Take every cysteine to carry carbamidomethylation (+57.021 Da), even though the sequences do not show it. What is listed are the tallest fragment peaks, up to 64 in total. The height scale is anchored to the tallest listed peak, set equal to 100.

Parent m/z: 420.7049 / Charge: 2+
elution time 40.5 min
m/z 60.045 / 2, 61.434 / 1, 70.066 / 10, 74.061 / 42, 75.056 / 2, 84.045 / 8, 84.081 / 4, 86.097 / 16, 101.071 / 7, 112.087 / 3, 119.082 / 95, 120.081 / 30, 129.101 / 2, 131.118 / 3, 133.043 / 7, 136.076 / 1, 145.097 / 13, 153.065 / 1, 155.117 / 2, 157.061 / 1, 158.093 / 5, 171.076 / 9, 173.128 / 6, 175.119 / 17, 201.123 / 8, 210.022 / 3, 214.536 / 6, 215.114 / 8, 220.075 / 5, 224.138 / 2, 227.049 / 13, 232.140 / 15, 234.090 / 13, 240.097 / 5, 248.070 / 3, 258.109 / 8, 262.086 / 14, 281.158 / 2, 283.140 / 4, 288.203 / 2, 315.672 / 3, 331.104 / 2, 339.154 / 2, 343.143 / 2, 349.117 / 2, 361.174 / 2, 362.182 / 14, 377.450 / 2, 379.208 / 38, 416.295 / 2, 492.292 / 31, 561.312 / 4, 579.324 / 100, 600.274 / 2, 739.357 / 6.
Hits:
  TCSLFGR [50%]
  TCSIFGR [50%]
The I/L forms fit the peaks equally well.
Peaks accounted for (first sequence):
- imm S, 60.045
- a_1+, 74.061
- imm L/I, 86.097
- imm R-NH3, 112.087
- imm F, 120.081
- imm C(cam), 133.043
- y_1-NH3+, 158.093
- int. SL-CO, 173.128
- y_1+, 175.119
- int. SL, 201.123
- y_2-NH3+, 215.114
- int. CS-CO, 220.075
- y_2+, 232.140
- a_2+, 234.090
- int. CS, 248.070
- b_2+, 262.086
- y_5-H2O++, 281.158
- b_3-H2O+, 331.104
- b_3+, 349.117
- y_6-H2O++, 361.174
- y_3-NH3+, 362.182
- y_3+, 379.208
- y_4+, 492.292
- y_5-H2O+, 561.312
- y_5+, 579.324
- y_6+, 739.357

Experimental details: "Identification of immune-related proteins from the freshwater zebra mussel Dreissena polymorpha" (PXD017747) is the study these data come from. Material from Dreissena polymorpha was analysed. Cleavage enzyme: trypsin. Acquired on Q Exactive HF.